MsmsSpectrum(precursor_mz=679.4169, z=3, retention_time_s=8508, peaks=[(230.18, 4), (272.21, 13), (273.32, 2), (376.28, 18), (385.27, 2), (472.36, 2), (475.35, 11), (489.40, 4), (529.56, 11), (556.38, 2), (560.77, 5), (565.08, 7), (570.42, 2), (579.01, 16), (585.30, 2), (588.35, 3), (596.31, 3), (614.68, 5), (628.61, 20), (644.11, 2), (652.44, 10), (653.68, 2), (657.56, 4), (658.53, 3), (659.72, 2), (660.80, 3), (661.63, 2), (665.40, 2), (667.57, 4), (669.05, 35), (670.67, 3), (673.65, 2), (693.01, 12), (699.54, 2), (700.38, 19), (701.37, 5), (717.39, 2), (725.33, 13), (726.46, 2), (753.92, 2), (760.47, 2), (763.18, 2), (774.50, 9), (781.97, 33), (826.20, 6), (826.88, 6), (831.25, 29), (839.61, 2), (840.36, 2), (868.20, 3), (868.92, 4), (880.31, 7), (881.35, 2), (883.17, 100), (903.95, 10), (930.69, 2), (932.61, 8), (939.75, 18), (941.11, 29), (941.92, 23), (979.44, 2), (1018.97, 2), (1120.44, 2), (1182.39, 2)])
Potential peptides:
* [+229.1629]-AGNLDK[+229.1629]VVEYLK[+229.1629] - near certain
Precursor mass error: +0.1 ppm
Bond coverage: 7 of 11
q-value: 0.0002
Measured neutral mass: 2035.229 Da
Order taken from the database: A1-D5
Annotated peaks: 376.28 -> y1, 489.40 -> y2, 652.44 -> y3, 979.44 -> y6, 669.05 -> y7++, 700.38 -> b5, 529.56 -> b6++, 579.01 -> b7++, 628.61 -> b8++, 693.01 -> b9++, 831.25 -> b11++ or y10-H2O++, 701.37 -> b5 13C

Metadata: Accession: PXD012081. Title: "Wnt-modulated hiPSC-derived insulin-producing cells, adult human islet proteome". In terms of species, the sample is from Homo sapiens. Sample details: run type: fraction series; material: hiPSC-derived pancreatic endocrine cells and adult pancreatic islets (mixed in TMT pool); extract: basic pH reversed-phase peptide fraction. The sample was digested using trypsin. Fragmentation: CID; instrument: Orbitrap Fusion. The fragment scans are low resolution (about ±0.5 m/z).